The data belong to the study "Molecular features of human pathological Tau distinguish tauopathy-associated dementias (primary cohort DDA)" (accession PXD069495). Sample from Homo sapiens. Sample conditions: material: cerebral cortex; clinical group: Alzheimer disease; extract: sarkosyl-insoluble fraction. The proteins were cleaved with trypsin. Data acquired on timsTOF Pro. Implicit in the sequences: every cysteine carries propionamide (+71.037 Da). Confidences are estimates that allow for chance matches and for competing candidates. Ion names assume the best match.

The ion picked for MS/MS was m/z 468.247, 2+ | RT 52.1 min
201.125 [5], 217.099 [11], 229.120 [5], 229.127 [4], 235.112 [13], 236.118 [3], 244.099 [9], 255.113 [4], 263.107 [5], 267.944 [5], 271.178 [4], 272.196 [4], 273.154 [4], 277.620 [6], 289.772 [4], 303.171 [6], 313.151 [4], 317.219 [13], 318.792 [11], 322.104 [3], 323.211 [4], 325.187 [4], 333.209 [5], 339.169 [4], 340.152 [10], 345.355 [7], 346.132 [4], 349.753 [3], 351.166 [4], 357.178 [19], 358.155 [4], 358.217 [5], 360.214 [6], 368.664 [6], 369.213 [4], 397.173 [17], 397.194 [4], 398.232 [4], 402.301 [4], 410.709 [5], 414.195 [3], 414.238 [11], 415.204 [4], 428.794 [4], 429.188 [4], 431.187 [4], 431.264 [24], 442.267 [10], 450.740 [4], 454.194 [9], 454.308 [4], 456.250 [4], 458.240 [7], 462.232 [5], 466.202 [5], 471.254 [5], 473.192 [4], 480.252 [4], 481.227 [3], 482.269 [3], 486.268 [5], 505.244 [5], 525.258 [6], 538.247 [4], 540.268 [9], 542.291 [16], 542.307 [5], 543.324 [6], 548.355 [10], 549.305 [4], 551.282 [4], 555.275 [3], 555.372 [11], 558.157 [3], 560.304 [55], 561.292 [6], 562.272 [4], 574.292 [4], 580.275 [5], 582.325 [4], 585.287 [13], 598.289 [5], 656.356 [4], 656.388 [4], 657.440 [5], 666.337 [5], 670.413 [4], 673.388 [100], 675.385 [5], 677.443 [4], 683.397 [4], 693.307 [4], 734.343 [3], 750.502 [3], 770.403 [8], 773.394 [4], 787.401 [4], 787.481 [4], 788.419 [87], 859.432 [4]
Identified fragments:
673.388,y6
788.419,y7
560.304,y5
431.264,y4
357.178,int LEN
542.291,y5-18
235.112,a2
317.219,y3
414.238,y4-17
770.403,y7-18
201.125,int DL-28
229.120,int DL
263.107,b2
656.356,y6-17
339.169,int LEN-18
236.118,a2 M+1
Ranked matches:
  FDLENLGK | 98%
Mods: none
Chemical formula: C42H66N10O14
Theoretical neutral mass: 934.4760 Da
Share of listed intensity explained: 46%
Cleavages seen: 5 of 7
Protein match: Aspartoacylase (ASPA, P45381)
Location: 73-80
Protein's organism: Homo sapiens
Observed mass: 934.479 Da
Cleavage: one end was not made by the enzyme